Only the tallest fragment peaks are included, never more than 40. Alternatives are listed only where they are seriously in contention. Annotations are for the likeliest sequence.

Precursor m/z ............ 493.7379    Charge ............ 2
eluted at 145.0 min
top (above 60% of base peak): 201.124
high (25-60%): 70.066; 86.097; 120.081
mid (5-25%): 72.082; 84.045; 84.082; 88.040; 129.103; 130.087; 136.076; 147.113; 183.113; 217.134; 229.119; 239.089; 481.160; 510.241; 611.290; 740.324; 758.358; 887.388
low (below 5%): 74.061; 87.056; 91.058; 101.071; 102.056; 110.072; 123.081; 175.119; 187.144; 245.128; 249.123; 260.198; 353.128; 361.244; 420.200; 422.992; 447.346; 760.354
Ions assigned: 201.124 is a2, 86.097 is Imm-L/I, 120.081 is Imm-F, 758.358 is y6, 229.119 is b2, 129.103 is y1-H2O, 611.290 is y5, 84.082 is Imm-K-NH3, 147.113 is y1, 130.087 is y1-NH3, 510.241 is y4, 88.040 is a1, 260.198 is y2, 361.244 is y3, 249.123 is int. FT, 74.061 is Imm-T
Peptide matches:
* DLFTC[Methylthio]TIK, secure
Modified residues: methylthio (MMTS) blocking on C5
Calculated monoisotopic mass: 985.4613 Da
Precursor error: -0.0 ppm
Share of listed intensity explained: 63%
Bond coverage: 6 of 7
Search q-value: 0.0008
Source protein: Cullin-associated NEDD8-dissociated protein 1 (CAND1, Q86VP6)
Location: 567-574
Taxon: Homo sapiens
Observed mass: 985.461 Da
Residues whose order the peaks leave open: D1-L2

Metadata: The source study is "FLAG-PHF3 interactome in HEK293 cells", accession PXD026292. Sample organism: Homo sapiens. The proteins had been digested by trypsin. Note that the data were acquired on Q Exactive with HCD fragmentation.